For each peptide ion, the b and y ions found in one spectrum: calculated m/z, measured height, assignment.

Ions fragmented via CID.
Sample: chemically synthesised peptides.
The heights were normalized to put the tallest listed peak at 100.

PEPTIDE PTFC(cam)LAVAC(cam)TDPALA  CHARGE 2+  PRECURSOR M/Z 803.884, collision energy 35
	371.229 [9] <y4>
	486.256 [3] <y5>
	506.207 [1] <b4>
	587.304 [5] <y6>
	619.291 [4] <b5>
	690.328 [16] <b6>
	747.334 [51] <y7>
	789.396 [100] <b7>
	818.371 [56] <y8>
	860.433 [63] <b8>
	917.440 [13] <y9>
	988.477 [5] <y10>
	1020.464 [9] <b9>
	1101.561 [1] <y11>
	1121.512 [6] <b10>
	1236.539 [8] <b11>
	1261.592 [1] <y12>
	1333.592 [1] <b12>
	1404.629 [6] <b13>
	1509.708 [1] <y14>

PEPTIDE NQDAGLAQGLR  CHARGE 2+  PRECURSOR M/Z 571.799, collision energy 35
	175.119 [5] <y1>
	243.109 [28] <b2>
	288.203 [5] <y2>
	329.206 [1] <y6++>
	345.224 [35] <y3>
	358.136 [20] <b3>
	429.173 [26] <b4>
	473.283 [31] <y4>
	486.194 [8] <b5>
	514.778 [12] <y10++>
	544.320 [73] <y5>
	599.278 [19] <b6>
	657.404 [15] <y6>
	670.315 [12] <b7>
	714.426 [69] <y7>
	785.463 [38] <y8>
	798.374 [16] <b8>
	855.396 [3] <b9>
	900.490 [100] <y9>
	968.480 [11] <b10>

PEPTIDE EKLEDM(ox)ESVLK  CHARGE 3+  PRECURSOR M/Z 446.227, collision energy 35
	130.602 [3] <y2++>
	147.113 [17] <y1>
	180.136 [1] <y3++>
	186.118 [1] <b3++>
	223.652 [3] <y4++>
	250.639 [1] <b4++>
	258.145 [1] <b2>
	260.197 [18] <y2>
	288.174 [3] <y5++>
	308.153 [1] <b5++>
	359.265 [12] <y3>
	361.691 [20] <y6++>
	371.229 [2] <b3>
	381.671 [2] <b6++>
	419.205 [100] <y7++>
	446.192 [3] <b7++>
	446.297 [3] <y4>
	483.726 [6] <y8++>
	489.708 [2] <b8++>
	500.271 [2] <b4>
	539.242 [2] <b9++>
	540.268 [8] <y9++>
	575.340 [43] <y5>
	595.784 [2] <b10++>
	604.316 [2] <y10++>
	615.298 [1] <b5>
	722.375 [3] <y6>
	762.334 [1] <b6>
	837.402 [1] <y7>
	966.445 [1] <y8>
	1077.477 [1] <b9>
	1079.529 [1] <y9>

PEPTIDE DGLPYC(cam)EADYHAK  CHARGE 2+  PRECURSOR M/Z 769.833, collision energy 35
	218.150 [1] <y2>
	286.140 [1] <b3>
	355.209 [1] <y3>
	383.193 [1] <b4>
	417.193 [1] <y7++>
	497.208 [1] <y8++>
	518.272 [5] <y4>
	546.256 [1] <b5>
	578.740 [1] <y9++>
	627.266 [100] <y10++>
	633.299 [2] <y5>
	661.261 [1] <b11++>
	683.808 [4] <y11++>
	696.780 [1] <b12++>
	704.336 [4] <y6>
	706.286 [1] <b6>
	712.319 [9] <y12++>
	833.379 [3] <y7>
	835.329 [1] <b7>
	906.366 [1] <b8>
	993.409 [6] <y8>
	1021.393 [2] <b9>
	1156.473 [2] <y9>
	1184.456 [1] <b10>
	1253.526 [15] <y10>
	1321.515 [2] <b11>
	1392.552 [1] <b12>

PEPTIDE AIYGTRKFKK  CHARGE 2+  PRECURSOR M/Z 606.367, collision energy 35
	185.128 [1] <b2>
	275.208 [2] <y2>
	348.192 [1] <b3>
	404.264 [1] <y6++>
	405.213 [1] <b4>
	422.276 [4] <y3>
	432.774 [4] <y7++>
	469.266 [3] <b8++>
	506.261 [6] <b5>
	514.306 [19] <y8++>
	533.314 [100] <b9++>
	550.371 [2] <y4>
	570.848 [3] <y9++>
	662.362 [4] <b6>
	706.472 [1] <y5>
	790.457 [10] <b7>
	807.520 [2] <y6>
	864.541 [6] <y7>
	937.525 [11] <b8>
	1027.605 [7] <y8>
	1065.620 [12] <b9>
	1140.689 [1] <y9>

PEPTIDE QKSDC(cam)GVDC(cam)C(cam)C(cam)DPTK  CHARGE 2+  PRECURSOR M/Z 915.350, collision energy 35
	345.213 [62] <y3>
	459.220 [7] <b4>
	460.240 [4] <y4>
	528.183 [1] <y8++>
	606.228 [1] <y10++>
	620.271 [5] <y5>
	676.272 [2] <b6>
	686.243 [4] <y11++>
	743.247 [3] <b12++>
	743.757 [3] <y12++>
	775.340 [6] <b7>
	780.302 [9] <y6>
	787.273 [13] <y13++>
	842.297 [10] <b14++>
	851.320 [30] <y14++>
	890.367 [34] <b8>
	940.332 [100] <y7>
	1050.398 [2] <b9>
	1055.359 [65] <y8>
	1154.427 [3] <y9>
	1210.429 [2] <b10>
	1211.449 [11] <y10>
	1370.459 [4] <b11>
	1371.480 [58] <y11>
	1485.486 [39] <b12>
	1486.507 [20] <y12>
	1573.539 [30] <y13>
	1683.587 [2] <b14>

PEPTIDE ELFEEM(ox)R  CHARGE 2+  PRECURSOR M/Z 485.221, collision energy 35
	175.119 [11] <y1>
	243.134 [13] <b2>
	290.623 [1] <y4++>
	322.154 [37] <y2>
	364.158 [100] <y5++>
	390.202 [4] <b3>
	420.700 [2] <y6++>
	451.197 [89] <y3>
	519.245 [2] <b4>
	580.240 [88] <y4>
	648.288 [2] <b5>
	727.308 [52] <y5>
	795.323 [1] <b6>
	840.392 [1] <y6>

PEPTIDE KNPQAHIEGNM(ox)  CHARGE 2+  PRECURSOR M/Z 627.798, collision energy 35
	243.145 [8] <b2>
	337.118 [22] <y3>
	466.160 [4] <y4>
	468.257 [7] <b4>
	488.254 [18] <b9++>
	506.729 [4] <y9++>
	539.294 [15] <b5>
	545.275 [30] <b10++>
	563.751 [20] <y10++>
	579.244 [100] <y5>
	676.353 [14] <b6>
	716.303 [9] <y6>
	787.340 [14] <y7>
	789.437 [21] <b7>
	915.399 [7] <y8>
	918.479 [27] <b8>
	975.501 [7] <b9>
	1012.452 [48] <y9>
	1089.544 [13] <b10>
	1126.495 [18] <y10>

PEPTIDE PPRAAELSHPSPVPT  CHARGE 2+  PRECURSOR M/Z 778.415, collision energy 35
	217.118 [1] <y2>
	316.187 [1] <y3>
	351.214 [1] <b3>
	368.211 [1] <b7++>
	411.211 [1] <y8++>
	411.727 [1] <b8++>
	413.239 [3] <y4>
	422.251 [1] <b4>
	480.257 [4] <b9++>
	493.288 [1] <b5>
	500.271 [1] <y5>
	528.783 [3] <b10++>
	532.275 [1] <y10++>
	567.793 [1] <y11++>
	572.299 [12] <b11++>
	597.324 [14] <y6>
	603.312 [1] <y12++>
	620.825 [5] <b12++>
	622.331 [6] <b6>
	670.359 [100] <b13++>
	681.362 [4] <y13++>
	718.886 [7] <b14++>
	729.889 [3] <y14++>
	734.383 [5] <y7>
	735.415 [6] <b7>
	821.415 [3] <y8>
	822.447 [4] <b8>
	934.499 [3] <y9>
	959.506 [47] <b9>
	1056.558 [1] <b10>
	1063.542 [1] <y10>
	1134.579 [1] <y11>
	1143.591 [5] <b11>
	1205.616 [1] <y12>
	1240.643 [1] <b12>
	1339.712 [6] <b13>
	1361.717 [1] <y13>
	1458.770 [1] <y14>

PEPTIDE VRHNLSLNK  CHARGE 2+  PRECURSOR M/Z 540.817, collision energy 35
	231.140 [2] <y4++>
	254.143 [3] <b4++>
	256.177 [19] <b2>
	261.156 [46] <y2>
	310.685 [13] <b5++>
	354.201 [20] <b6++>
	374.240 [36] <y3>
	393.236 [14] <b3>
	413.233 [16] <y7++>
	461.272 [49] <y4>
	467.764 [100] <b8++>
	491.283 [35] <y8++>
	507.279 [42] <b4>
	574.356 [25] <y5>
	620.363 [69] <b5>
	688.399 [13] <y6>
	707.395 [43] <b6>
	820.479 [99] <b7>
	825.458 [27] <y7>
	934.522 [99] <b8>

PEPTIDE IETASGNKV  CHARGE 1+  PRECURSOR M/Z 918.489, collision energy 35
	344.182 [4] <b3>
	360.224 [7] <y3>
	415.219 [3] <b4>
	417.246 [15] <y4>
	502.251 [4] <b5>
	504.278 [39] <y5>
	559.272 [18] <b6>
	575.315 [23] <y6>
	673.315 [21] <b7>
	676.362 [100] <y7>
	801.410 [32] <b8>
	805.405 [7] <y8>

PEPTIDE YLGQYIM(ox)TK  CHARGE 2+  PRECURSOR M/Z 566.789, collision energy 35
	248.160 [4] <y2>
	277.155 [29] <b2>
	334.176 [4] <b3>
	336.175 [1] <y5++>
	395.196 [11] <y3>
	400.205 [2] <y6++>
	428.715 [3] <y7++>
	462.235 [11] <b4>
	485.257 [4] <y8++>
	508.280 [12] <y4>
	625.298 [6] <b5>
	671.343 [25] <y5>
	738.382 [7] <b6>
	799.402 [7] <y6>
	856.423 [100] <y7>
	885.417 [4] <b7>
	969.507 [3] <y8>
	986.465 [4] <b8>